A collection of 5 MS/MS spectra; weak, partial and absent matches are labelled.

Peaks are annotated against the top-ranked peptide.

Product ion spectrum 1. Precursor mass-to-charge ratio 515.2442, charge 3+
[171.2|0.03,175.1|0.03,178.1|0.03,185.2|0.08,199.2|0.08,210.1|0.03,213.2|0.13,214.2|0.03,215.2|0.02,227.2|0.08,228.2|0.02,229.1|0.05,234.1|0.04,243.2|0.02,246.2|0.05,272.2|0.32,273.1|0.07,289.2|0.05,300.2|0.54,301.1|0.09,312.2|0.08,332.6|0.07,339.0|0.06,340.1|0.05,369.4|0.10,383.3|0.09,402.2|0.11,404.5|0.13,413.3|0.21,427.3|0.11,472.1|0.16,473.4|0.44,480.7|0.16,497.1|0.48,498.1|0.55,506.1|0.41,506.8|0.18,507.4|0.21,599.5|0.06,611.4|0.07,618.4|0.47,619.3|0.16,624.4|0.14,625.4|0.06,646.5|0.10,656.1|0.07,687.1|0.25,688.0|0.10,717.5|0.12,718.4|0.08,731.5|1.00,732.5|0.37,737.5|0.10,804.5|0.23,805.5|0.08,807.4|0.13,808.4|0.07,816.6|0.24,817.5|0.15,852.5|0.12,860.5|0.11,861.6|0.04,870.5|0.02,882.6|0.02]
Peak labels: no assignments
Peptide matches: no confident match

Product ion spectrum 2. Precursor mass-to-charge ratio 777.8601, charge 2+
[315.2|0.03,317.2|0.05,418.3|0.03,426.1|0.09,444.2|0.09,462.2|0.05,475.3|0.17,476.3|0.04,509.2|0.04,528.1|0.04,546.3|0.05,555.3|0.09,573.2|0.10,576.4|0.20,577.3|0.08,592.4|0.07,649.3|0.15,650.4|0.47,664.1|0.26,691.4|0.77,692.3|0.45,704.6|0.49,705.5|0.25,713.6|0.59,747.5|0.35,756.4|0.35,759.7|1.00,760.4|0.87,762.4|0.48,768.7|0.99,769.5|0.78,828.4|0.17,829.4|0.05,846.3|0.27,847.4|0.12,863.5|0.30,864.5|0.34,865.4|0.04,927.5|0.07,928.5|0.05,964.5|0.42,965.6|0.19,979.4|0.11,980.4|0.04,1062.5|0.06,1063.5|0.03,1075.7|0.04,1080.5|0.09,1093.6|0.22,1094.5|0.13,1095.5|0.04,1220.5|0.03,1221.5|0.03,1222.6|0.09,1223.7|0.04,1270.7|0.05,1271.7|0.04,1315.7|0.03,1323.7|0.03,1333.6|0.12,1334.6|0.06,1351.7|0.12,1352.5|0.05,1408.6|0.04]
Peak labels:
  768.7 prec-18^2+
  691.4 y7
  762.4 y8
  964.5 y10
  864.5 b9
  863.5 y9
  846.3 b9-18
  1093.6 y11
  576.4 y6
  965.6 y10 isotope
  475.3 y5
  1094.5 y11 isotope
  1351.7 b14
  847.4 b9-18 isotope
  1333.6 b14-18
  979.4 b10
  573.2 b6-18
  1222.6 y12
  1080.5 b11
  444.2 b5-18
  577.3 y6 isotope
  1062.5 b11-18
  317.2 y3
  462.2 b5
  1352.5 b14 isotope
  1408.6 b15
  980.4 b10 isotope
  1223.7 y12 isotope
  1075.7 y11-18
  476.3 y5 isotope
  865.4 b9 isotope
  1221.5 b13-17
  315.2 b4-18
  1220.5 b13-18
  418.3 y4
Peptide matches:
1. SGSTEETTAN[Deamidated]TGTIGK | very strong
Mods: deamidation on N10 | Formula: C61H103N17O30 | Calculated mass: 1553.7057 Da | Protein's organism: Saccharomyces cerevisiae

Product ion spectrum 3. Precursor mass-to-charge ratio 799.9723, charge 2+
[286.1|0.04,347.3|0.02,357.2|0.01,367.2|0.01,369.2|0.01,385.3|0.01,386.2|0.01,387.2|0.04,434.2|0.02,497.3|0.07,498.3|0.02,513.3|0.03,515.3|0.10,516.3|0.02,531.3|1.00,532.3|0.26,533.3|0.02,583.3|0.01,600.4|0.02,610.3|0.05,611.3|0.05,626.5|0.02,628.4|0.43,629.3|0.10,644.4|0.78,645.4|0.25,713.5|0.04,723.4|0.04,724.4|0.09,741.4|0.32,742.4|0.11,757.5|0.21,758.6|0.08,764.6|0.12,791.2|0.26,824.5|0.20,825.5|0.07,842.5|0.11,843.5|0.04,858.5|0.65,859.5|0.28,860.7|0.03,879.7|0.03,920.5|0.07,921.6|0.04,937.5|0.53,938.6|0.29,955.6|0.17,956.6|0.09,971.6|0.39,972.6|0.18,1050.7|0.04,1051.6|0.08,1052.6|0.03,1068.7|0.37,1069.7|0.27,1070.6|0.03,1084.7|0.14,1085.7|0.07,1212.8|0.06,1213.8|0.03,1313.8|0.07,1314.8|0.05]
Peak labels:
  531.3 y5
  644.4 y6
  858.5 y8
  937.5 b8-18
  628.4 b5
  971.6 y9
  1068.7 b9
  741.4 b6
  859.5 y8 isotope
  1069.7 b9 isotope
  791.2 prec-18^2+
  532.3 y5 isotope
  645.4 y6 isotope
  757.5 y7
  824.5 b7-18
  972.6 y9 isotope
  955.6 b8
  1084.7 y10
  742.4 b6 isotope
  842.5 b7
  515.3 b4
  629.3 b5 isotope
  724.4 b6-17
  956.6 b8 isotope
  758.6 y7 isotope
  1051.6 b9-17
  497.3 b4-18
  1313.8 y12
  1085.7 y10 isotope
  1212.8 y11
  1314.8 y12 isotope
  611.3 b5-17
  610.3 b5-18
  723.4 b6-18
  843.5 b7 isotope
  286.1 b2
  713.5 a6
  1050.7 b9-18
  387.2 b3
  1052.6 b9-17 isotope
  1213.8 y11 isotope
  513.3 y5-18
  600.4 a5
  626.5 y6-18
  434.2 y4
  516.3 b4 isotope
  347.3 y3
  369.2 b3-18
Peptide matches:
1. LD[Carbamidomethyl]TQLITLLPSSLK | moderate
2. [Carbamidomethyl]-LDTQLITLLPSSLK | very weak
The fragments leave the site open.

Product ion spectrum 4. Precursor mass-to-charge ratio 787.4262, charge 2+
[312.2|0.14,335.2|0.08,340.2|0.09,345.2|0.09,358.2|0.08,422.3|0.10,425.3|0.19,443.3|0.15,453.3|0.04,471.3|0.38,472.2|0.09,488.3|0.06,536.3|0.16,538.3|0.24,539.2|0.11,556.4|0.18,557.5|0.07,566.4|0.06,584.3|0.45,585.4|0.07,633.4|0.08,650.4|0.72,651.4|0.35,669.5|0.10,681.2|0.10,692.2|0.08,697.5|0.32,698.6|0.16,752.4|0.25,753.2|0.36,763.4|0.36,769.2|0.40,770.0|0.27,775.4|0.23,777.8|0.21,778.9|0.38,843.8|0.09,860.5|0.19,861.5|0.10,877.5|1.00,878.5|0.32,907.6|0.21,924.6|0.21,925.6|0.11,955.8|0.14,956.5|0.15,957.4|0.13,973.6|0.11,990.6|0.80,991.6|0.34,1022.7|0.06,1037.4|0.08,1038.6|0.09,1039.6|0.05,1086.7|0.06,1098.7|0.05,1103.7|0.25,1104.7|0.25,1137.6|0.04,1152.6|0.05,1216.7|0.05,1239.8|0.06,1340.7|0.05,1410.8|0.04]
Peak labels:
  877.5 y8
  990.6 y9
  650.4 y6
  584.3 b5
  778.9 prec-18^2+
  471.3 b4
  763.4 y7
  651.4 y6 isotope
  991.6 y9 isotope
  878.5 y8 isotope
  697.5 b6
  1103.7 y10
  907.6 b8-17
  924.6 b8
  860.5 y8-17
  556.4 a5
  536.3 y5
  698.6 b6 isotope
  443.3 a4
  925.6 b8 isotope
  973.6 y9-17
  422.3 y4
  861.5 y8-17 isotope
  669.5 a6
  1038.6 b9
  472.2 b4 isotope
  340.2 b3-18
  358.2 b3
  335.2 y3
  633.4 y6-17
  585.4 b5 isotope
  1086.7 y10-17
  566.4 b5-18
  1239.8 b11
  1039.6 b9 isotope
  1152.6 b10
  1340.7 b12
  1216.7 y11
  1410.8 b13-17
  453.3 b4-18
Peptide matches:
1. [Formyl]-LSEIILNINNSTSK | moderate
2. LS[Formyl]EIILNINNSTSK | very weak
The fragments leave the site open.
Protein's organism: Saccharomyces cerevisiae

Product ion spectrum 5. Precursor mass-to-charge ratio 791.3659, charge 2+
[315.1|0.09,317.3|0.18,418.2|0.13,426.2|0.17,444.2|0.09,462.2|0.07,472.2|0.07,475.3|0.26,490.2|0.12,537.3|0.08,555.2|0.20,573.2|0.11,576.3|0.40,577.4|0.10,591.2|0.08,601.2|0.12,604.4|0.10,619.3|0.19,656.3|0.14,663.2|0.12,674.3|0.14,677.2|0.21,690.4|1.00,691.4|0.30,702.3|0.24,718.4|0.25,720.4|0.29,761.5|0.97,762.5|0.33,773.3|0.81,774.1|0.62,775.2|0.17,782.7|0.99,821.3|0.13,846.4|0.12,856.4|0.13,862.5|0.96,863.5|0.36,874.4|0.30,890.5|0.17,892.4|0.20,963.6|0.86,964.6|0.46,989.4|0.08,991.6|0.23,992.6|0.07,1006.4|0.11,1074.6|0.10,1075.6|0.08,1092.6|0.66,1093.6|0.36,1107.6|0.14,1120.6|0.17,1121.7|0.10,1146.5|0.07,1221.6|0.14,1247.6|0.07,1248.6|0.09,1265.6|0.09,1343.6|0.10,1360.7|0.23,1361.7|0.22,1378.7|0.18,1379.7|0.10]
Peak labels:
  690.4 y7
  782.7 prec-18^2+
  761.5 y8
  862.5 y9
  963.6 y10
  1092.6 y11
  964.6 y10 isotope
  576.3 y6
  1093.6 y11 isotope
  863.5 y9 isotope
  762.5 y8 isotope
  691.4 y7 isotope
  874.4 b9-18
  720.4 b7
  475.3 y5
  702.3 b7-18
  1360.7 b14-18
  892.4 b9
  619.3 b6
  1378.7 b14
  317.3 y3
  1107.6 b11
  1221.6 y12
  821.3 b8
  418.2 y4
  601.2 b6-18
  490.2 b5
  1006.4 b10
  1074.6 y11-18
  1379.7 b14 isotope
  577.4 y6 isotope
  1248.6 b13-17
  1265.6 b13
  591.2 a6
  989.4 b10-17
  472.2 b5-18
  1247.6 b13-18
  1146.5 b12-18
  462.2 a5
Peptide matches:
1. [Formyl]-SGSTEETTANTGTIGK | very weak
2. S[Formyl]GSTEETTANTGTIGK | very weak
3. SGS[Formyl]TEETTANTGTIGK | very weak
4. SGST[Formyl]EETTANTGTIGK | very weak
The fragments leave the site open.
Protein's organism: Saccharomyces cerevisiae

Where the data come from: The biological material was derived from Saccharomyces cerevisiae. Digest: trypsin. The mass spectrometer used for acquisition was Orbitrap Fusion. Fragment tolerance: 0.5 m/z.